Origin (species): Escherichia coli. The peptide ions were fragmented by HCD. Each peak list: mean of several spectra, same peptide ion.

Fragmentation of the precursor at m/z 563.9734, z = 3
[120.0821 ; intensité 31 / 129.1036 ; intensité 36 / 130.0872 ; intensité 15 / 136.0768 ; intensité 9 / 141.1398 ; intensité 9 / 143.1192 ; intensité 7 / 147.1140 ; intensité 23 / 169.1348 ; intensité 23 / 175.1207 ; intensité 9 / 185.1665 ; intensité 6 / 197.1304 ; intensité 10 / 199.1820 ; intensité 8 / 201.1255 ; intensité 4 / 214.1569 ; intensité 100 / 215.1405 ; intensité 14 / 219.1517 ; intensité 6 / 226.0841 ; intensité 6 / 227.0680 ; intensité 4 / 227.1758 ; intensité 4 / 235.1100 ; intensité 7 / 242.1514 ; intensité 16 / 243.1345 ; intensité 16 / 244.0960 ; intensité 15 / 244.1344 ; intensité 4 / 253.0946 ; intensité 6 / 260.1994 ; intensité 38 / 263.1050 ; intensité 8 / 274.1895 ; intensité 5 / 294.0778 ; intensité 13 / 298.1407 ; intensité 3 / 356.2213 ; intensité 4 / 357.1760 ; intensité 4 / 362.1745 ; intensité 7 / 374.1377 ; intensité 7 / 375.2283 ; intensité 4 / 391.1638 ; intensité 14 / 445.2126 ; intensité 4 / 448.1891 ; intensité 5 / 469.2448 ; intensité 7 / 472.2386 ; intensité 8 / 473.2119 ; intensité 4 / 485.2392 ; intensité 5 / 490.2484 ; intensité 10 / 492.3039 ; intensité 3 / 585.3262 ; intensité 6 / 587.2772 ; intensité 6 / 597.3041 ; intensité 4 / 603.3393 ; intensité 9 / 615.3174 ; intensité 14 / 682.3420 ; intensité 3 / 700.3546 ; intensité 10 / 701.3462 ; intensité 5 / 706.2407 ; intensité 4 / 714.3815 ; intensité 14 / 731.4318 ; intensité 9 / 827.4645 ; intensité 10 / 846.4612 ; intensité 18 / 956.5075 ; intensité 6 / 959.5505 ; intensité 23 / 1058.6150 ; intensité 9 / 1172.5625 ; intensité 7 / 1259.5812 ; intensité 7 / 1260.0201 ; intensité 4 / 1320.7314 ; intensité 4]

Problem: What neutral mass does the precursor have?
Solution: 1688.898 Da, the result of (m/z minus 1.00728) times 3.

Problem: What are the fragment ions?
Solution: 147.1140 y(1)+ +K, 260.1994 y(2)+ +L, 375.2283 y(3)+ +D, 490.2484 y(4)+ +D, 603.3393 y(5)+ +I, 731.4318 y(6)+ +K, 846.4612 y(7)+ +D, 959.5505 y(8)+ +I, 1058.6150 y(9)+ +V, 1320.7314 y(11)+ +DF, 242.1514 b(2)+ +(+57.02)-AL, 485.2392 b(4)+ +QD, 129.1036 y(1)-H2O+, 130.0872 y(1)-NH3+, 472.2386 y(4)-H2O+, 585.3262 y(5)-H2O+, 214.1569 a(2)+, 235.1100 internal-DF-CO, 244.0960 internal-QD, 244.1344 internal-DK, 263.1050 internal-DF, 357.1760 internal-LQD, 362.1745 internal-DFV, 391.1638 internal-QDF, 120.0821 immonium F

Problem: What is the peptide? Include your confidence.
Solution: (+57.02)-ALQDFVIDKIDDLK, probability 99%

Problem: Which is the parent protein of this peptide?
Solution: Ribosomal silencing factor RsfS (rsfS, P0AAT6), residues 5 to 18.

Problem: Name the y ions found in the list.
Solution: y1, y2, y3, y4, y5, y6, y7, y8, y9 and y11.